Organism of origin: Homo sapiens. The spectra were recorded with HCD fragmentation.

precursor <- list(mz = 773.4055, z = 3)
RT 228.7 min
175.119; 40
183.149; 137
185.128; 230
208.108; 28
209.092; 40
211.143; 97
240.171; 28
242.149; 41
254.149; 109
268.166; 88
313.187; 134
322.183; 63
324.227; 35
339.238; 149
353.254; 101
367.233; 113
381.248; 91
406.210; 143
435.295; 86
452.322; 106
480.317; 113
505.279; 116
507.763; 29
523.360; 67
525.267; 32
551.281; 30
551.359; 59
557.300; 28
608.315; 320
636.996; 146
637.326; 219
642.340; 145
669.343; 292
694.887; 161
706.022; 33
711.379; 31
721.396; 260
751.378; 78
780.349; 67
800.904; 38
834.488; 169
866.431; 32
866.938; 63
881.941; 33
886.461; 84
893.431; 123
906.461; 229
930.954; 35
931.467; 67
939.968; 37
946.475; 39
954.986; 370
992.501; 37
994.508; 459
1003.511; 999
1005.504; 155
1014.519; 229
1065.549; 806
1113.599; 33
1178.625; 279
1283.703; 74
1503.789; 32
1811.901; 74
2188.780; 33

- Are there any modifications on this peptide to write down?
  No modification to report.

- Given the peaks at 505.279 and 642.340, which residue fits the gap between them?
  The residue matching the gap of 137.061 is histidine (H), residue mass 137.059.

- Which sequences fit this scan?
  ALQPPPQSSEGLVGALMHVMQK (0.99)

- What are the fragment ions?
  b2 (185.128), int GAL (242.149), b3 (313.187), y3 (406.210), y4 (505.279), y9^2 (507.763), y10^2 (557.300), y5 (642.340), y19^3 (669.343), y7 (886.461), b9 (906.461), y18-NH3^2 (946.475), y18^2 (954.986), y19-H2O^2 (994.508), y19^2 (1003.511), y9 (1014.519), y10 (1113.599), y12 (1283.703), y17 (1811.901)